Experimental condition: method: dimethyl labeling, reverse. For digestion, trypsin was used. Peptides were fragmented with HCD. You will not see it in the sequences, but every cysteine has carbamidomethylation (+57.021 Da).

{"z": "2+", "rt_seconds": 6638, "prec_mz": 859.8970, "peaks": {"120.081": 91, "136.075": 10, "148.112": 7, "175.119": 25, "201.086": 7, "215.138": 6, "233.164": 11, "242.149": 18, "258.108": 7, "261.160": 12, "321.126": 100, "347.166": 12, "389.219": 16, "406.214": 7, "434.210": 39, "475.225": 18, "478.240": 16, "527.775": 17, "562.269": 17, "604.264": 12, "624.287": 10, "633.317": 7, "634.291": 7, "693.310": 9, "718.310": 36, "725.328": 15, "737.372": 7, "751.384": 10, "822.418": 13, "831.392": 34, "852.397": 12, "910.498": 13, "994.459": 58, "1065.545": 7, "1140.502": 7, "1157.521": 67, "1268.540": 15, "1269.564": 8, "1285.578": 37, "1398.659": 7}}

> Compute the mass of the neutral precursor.
1717.779 Da, obtained as 2 × (m/z − 1.00728).

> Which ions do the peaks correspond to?
ion	m/z
y(1) +R	175.119
y(3) +GD	347.166
y(4) +Q	475.225
y(5) +E	604.264
y(6) +N	718.310
y(7) +L	831.392
y(8) +Y	994.459
y(9) +Y	1157.521
y(10) +Q	1285.578
y(11) +L	1398.659
b(2) +(+42.01)-MF	321.126
b(3) +L	434.210
b(4) +Q	562.269
b(5) +Y	725.328
y(9)-NH3	1140.502
y(10)-NH3	1268.540
y(10)-H2O++	634.291
a(3)	406.214
internal-FL-CO	233.164
internal-LQ	242.149
internal-EQ	258.108
internal-FL	261.160
internal-FLQ	389.219
F immonium	120.081
Y immonium	136.075

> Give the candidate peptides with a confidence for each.
(+42.01)-MFLQYYLNEQGDR
Chance of being right: 99%

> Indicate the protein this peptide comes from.
H/ACA ribonucleoprotein complex subunit 3 (NOP10, Q9NPE3), residues 1 to 13.

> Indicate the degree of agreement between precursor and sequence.
The mass error is +1.4 ppm, as the calculated m/z is 859.8958.

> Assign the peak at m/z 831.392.
The m/z 831.392 peak is y(7), meaning the last 7 residues (LNEQGDR), charge 1+.